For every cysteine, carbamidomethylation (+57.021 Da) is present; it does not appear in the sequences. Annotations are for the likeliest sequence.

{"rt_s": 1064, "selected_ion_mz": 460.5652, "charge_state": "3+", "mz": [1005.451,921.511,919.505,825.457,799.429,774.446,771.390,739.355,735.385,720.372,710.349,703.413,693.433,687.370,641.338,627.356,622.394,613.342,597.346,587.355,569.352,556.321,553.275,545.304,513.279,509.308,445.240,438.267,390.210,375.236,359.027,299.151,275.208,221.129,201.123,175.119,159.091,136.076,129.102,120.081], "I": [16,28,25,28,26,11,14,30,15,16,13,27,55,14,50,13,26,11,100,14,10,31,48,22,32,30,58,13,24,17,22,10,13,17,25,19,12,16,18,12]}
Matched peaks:
m/z 175.12: y1+ +R
m/z 390.21: y3+ +QS
m/z 553.28: y4+ +Y
m/z 739.36: y5+ +W
m/z 513.28: b4+
m/z 641.34: b5+ +Q
m/z 613.34: a5+
m/z 136.08: immonium Y
m/z 159.09: immonium W
Leading candidate: NRIEQWYQSR
Certainty: 99%
Not ruled out: none
Calculated mass: 1378.6742 Da
Error: -0.3 ppm
Share of listed intensity explained: 25%
Bonds covered: 5 of 9
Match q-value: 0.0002
Precursor neutral mass: 1378.674 Da
Stretches of unproven order: N1-E4, Q8-S9

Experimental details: Organism of origin: Chlamydomonas reinhardtii. The digestion used trypsin. The instrument used was Q Exactive HF.